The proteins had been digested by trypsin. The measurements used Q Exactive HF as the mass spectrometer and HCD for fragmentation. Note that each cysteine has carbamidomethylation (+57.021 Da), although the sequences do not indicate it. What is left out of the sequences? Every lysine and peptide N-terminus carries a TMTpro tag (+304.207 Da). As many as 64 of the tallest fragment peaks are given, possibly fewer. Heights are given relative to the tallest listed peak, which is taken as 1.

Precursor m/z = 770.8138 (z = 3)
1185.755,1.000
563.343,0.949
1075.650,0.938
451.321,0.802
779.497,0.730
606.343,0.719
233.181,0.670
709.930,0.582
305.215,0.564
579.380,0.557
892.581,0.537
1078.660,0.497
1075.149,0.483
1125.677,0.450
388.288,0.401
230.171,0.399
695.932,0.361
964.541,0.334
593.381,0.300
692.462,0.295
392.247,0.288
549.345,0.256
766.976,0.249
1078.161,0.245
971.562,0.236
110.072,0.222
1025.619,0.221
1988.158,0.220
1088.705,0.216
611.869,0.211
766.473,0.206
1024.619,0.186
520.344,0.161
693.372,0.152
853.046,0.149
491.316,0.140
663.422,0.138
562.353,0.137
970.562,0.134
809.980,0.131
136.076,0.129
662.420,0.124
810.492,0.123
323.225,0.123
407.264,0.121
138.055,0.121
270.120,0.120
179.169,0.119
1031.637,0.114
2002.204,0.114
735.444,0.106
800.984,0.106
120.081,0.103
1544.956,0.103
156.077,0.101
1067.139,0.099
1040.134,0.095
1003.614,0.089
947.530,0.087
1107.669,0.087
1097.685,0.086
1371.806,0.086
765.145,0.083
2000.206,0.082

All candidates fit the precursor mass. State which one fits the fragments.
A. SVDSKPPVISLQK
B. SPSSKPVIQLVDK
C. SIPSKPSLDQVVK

Answer: A
Compare the matched b and y ions: 18 for A, 3 for B and 2 for C.

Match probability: 99%
Identified fragments:
y8	1185.76
b5++	563.34
y1	451.32
y4	779.50
b3	606.34
b8++	709.93
whole tag	305.22
y2	579.38
y5	892.58
b5	1125.68
y8++	593.38
y3	692.46
b1	392.25
b9++ iso1	766.98
y7	1088.71
b6++	611.87
b9++	766.47
internal SK	520.34
b4	693.37
y10++	853.05
b2	491.32
y2-NH3	562.35
internal PPVI	407.26
b10-H2O++	800.98
b5-H2O	1107.67
a5	1097.69
precursor-NH3+++	765.15